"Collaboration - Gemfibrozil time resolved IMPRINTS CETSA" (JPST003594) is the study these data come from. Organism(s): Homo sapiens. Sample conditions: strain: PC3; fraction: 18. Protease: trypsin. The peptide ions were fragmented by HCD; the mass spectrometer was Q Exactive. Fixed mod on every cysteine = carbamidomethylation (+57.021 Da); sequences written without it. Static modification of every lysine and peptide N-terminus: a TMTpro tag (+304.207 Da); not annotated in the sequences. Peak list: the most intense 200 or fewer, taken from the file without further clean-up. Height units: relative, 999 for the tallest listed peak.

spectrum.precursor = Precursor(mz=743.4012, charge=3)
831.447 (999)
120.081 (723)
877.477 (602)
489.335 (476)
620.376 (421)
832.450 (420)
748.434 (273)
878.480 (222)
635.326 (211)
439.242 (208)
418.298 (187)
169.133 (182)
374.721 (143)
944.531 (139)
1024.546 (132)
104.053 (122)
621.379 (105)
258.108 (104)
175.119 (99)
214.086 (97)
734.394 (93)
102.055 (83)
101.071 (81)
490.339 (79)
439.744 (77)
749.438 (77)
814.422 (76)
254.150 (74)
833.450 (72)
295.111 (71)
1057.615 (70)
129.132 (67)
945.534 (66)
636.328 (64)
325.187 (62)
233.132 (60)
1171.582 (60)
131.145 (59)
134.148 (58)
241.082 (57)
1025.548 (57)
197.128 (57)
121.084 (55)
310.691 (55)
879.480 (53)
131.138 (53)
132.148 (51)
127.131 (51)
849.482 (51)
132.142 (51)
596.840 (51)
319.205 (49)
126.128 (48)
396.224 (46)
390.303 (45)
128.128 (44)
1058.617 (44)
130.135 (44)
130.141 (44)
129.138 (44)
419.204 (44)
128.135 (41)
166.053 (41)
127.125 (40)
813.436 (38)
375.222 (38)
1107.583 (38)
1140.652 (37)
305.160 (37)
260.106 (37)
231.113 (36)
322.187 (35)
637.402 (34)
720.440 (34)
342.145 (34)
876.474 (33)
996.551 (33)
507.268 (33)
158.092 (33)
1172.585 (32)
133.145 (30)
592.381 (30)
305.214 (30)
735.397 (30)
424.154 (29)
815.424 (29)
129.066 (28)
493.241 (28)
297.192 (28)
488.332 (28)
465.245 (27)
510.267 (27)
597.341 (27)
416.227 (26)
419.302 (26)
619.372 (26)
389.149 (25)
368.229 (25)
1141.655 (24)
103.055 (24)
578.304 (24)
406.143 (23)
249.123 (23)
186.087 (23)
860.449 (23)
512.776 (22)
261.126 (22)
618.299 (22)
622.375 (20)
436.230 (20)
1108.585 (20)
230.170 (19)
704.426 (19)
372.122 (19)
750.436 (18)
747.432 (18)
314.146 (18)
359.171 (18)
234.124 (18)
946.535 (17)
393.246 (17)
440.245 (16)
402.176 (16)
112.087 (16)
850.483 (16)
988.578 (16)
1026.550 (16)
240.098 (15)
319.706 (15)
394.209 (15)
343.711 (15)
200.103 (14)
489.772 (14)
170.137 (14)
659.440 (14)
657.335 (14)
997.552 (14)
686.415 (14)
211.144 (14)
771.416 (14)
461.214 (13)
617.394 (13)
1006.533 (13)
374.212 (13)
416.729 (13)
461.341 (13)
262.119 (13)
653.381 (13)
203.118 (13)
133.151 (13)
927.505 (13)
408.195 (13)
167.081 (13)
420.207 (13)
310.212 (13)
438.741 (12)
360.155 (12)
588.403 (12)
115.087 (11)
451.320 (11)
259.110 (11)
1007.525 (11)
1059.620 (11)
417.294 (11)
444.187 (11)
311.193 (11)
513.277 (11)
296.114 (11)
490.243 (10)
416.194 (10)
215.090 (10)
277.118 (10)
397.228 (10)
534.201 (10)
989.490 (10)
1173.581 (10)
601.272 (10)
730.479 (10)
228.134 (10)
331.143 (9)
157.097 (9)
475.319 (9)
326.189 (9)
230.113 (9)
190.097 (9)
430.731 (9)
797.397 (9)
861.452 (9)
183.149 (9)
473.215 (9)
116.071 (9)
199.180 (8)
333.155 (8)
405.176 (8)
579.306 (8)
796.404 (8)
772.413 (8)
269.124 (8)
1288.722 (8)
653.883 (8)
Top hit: LAMQEFM[Oxidation]ILPVGAANFR, probability 0.99
PTMs: oxidation on M7 | Intensity explained: 83% | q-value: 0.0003 | Protein match: Alpha-enolase (ENO1, P06733) | Position in protein: 163-179 | Taxon: Homo sapiens | Observed mass: 2227.182 Da | Stretches of unproven order: none
Assigned peaks: 101.07 [imm(Q)] | 102.06 [imm(E)] | 104.05 [imm(M)] | 112.09 [imm(R-NH3)] | 120.08 [imm(F)] | 121.08 [imm(F) isotope] | 126.13 [reporter ion] | 127.13 [reporter ion] | 127.13 [reporter ion] | 128.13 [reporter ion] | 128.14 [reporter ion] | 129.07 [int. GA] | 129.13 [reporter ion] | 129.14 [reporter ion] | 130.14 [reporter ion] | 130.14 [reporter ion] | 131.14 [reporter ion] | 131.15 [reporter ion] | 132.14 [reporter ion] | 132.15 [reporter ion] | 133.15 [reporter ion] | 133.15 [reporter ion] | 134.15 [reporter ion] | 157.10 [int. VG] | 158.09 [y1-NH3] | 169.13 [int. PV-CO] | 170.14 [int. PV-CO isotope] | 175.12 [y1] | 183.15 [int. LP-CO] | 186.09 [int. AN] | 197.13 [int. PV] | 200.10 [int. GAA] | 211.14 [int. LP] | 228.13 [int. VGA] | 230.11 [int. QE-CO] | 233.13 [int. M[Oxidation]I-CO] | 234.12 [int. NF-CO] | 240.10 [int. QE-H2O] | 249.12 [int. EF-CO] | 254.15 [int. PVG] | 258.11 [int. QE] | 259.11 [int. QE isotope] | 260.11 [int. MQ] | 261.13 [int. M[Oxidation]I] | 262.12 [int. NF] | 277.12 [int. EF] | 295.11 [int. FM[Oxidation]] | 296.11 [int. FM[Oxidation] isotope] | 305.16 [y2-NH3] | 305.21 [tag ion] | 310.21 [int. LPV] | 314.15 [int. GAAN] | 322.19 [y2] | 325.19 [int. PVGA] | 326.19 [int. PVGA isotope] | 331.14 [int. AMQ] | 333.16 [int. ANF] | 374.21 [int. M[Oxidation]IL] | 389.15 [int. MQE] | 390.30 [a1] | 396.22 [int. PVGAA] | 397.23 [int. PVGAA isotope] | 405.18 [int. QEF] | 406.14 [int. EFM[Oxidation]-H2O] | 408.20 [int. FM[Oxidation]I] | 416.23 [y8++] | 416.73 [y8++ isotope] | 418.30 [b1] | 419.20 [y3-NH3] | 419.30 [b1 isotope] | 420.21 [y3-NH3 isotope] | 424.15 [int. EFM[Oxidation]] | 436.23 [y3] | 461.34 [a2] | 489.34 [b2] | 490.24 [y4-NH3] | 490.34 [b2 isotope] | 507.27 [y4] | 510.27 [int. PVGAAN] | 578.30 [y5] | 579.31 [y5 isotope] | 592.38 [a3] | 618.30 [y6-NH3] | 620.38 [b3] | 621.38 [b3 isotope] | 635.33 [y6] | 636.33 [y6 isotope] | 720.44 [a4] | 734.39 [y7] | 735.40 [y7 isotope] | 748.43 [b4] | 749.44 [b4 isotope] | 750.44 [b4 2nd isotope] | 796.40 [y14-NH3++] | 814.42 [y8-NH3] | 815.42 [y8-NH3 isotope] | 831.45 [y8] | 832.45 [y8 isotope] | 833.45 [y8 2nd isotope] | 849.48 [a5] | 850.48 [a5 isotope] | 860.45 [b5-NH3] | 861.45 [b5-NH3 isotope] | 877.48 [b5] | 878.48 [b5 isotope] | 879.48 [b5 2nd isotope] | 927.51 [y9-NH3] | 944.53 [y9] | 945.53 [y9 isotope] | 946.54 [y9 2nd isotope] | 996.55 [a6] | 997.55 [a6 isotope] | 1006.53 [b6-H2O] | 1024.55 [b6] | 1025.55 [b6 isotope] | 1026.55 [b6 2nd isotope] | 1057.62 [y10] | 1058.62 [y10 isotope] | 1059.62 [y10 2nd isotope] | 1107.58 [b7-CH4SO] | 1108.59 [b7-CH4SO isotope] | 1140.65 [y11-CH4SO] | 1141.66 [y11-CH4SO isotope] | 1171.58 [b7] | 1172.59 [b7 isotope] | 1173.58 [b7 2nd isotope]